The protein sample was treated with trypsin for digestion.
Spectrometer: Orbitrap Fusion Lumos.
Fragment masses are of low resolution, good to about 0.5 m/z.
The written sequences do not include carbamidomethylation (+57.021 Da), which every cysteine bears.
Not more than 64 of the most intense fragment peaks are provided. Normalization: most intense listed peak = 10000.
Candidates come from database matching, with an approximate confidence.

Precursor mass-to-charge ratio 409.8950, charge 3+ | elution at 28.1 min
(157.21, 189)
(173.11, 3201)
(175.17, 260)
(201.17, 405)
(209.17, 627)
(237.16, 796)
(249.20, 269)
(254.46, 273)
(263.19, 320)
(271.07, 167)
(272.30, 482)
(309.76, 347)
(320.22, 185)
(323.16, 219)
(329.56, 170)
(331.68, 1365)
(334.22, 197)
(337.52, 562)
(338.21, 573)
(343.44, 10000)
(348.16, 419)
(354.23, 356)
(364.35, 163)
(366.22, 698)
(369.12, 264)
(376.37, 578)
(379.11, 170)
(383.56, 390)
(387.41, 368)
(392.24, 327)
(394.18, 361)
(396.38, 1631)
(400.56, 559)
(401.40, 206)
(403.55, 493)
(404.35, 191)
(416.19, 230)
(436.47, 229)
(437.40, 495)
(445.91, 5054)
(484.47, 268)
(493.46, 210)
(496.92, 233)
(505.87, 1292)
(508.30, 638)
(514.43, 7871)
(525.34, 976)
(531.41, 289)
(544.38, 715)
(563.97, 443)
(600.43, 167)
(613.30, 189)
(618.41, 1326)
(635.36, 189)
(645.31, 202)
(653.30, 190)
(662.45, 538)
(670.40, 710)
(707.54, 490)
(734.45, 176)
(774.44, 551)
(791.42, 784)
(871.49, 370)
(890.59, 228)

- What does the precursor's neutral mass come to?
  1226.663 Da [(m/z − 1.00728) × 3].

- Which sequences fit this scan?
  {"TVHVEHPRPR": "99%"}

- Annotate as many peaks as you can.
  y1	175.17
y2	272.30
y4	525.34
y5	662.45
y5^2	331.68
y6	791.42
y6^2	396.38
y7	890.59
y7^2	445.91
y8^2	514.43
y9^2	563.97
b2	201.17
b3	338.21
y4-17	508.30
a2	173.11
y8^3 or b6-18^2	343.44